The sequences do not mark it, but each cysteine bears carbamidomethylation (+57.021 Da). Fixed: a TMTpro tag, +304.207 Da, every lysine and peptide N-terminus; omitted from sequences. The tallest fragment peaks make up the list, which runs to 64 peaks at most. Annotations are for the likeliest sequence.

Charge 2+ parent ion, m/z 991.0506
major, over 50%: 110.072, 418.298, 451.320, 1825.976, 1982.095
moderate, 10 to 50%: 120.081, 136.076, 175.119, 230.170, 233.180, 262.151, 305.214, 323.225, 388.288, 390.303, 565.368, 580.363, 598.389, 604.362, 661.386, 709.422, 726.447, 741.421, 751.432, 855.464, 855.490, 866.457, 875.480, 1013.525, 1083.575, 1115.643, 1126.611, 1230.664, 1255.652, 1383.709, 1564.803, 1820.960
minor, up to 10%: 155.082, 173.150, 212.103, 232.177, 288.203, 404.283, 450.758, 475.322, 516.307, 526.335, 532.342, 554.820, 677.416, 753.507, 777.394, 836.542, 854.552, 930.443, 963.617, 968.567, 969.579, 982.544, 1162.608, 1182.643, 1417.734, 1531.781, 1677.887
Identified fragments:
ion	m/z
immonium F	120.081
intact tag	305.214
a1	390.303
b1	418.298
y1	451.320
b2	565.368
y2	598.389
y3-NH3	709.422
y3	726.447
b4	751.432
y4	855.490
b5	866.457
y5	968.567
y5 isotope	969.579
precursor-NH3²⁺	982.544
b6	1013.525
y6	1115.643
b7	1126.611
y7	1230.664
b8	1255.652
b9	1383.709
Interpretation: IFGEDFIEQFK
Confidence in the match: near certain, 99%
Also possible: none close
Molecular formula: C82[13C]14H143N15[15N]4O25 | Share of listed intensity explained: 45% | Bond coverage: 9 of 10 | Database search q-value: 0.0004 | Protein: Heat shock 70 kDa protein 12A (HSPA12A, A0A9F2WCW3) | Measured neutral mass: 1980.087 Da

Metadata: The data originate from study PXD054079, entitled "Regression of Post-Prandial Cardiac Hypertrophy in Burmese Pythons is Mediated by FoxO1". The sample comes from Python bivittatus. The digesting enzyme was trypsin. The mass spectrometer used for acquisition was Q Exactive HF-X. The peak lists were processed by MaxQuant, which moves fragments of known charge to their 1+ m/z.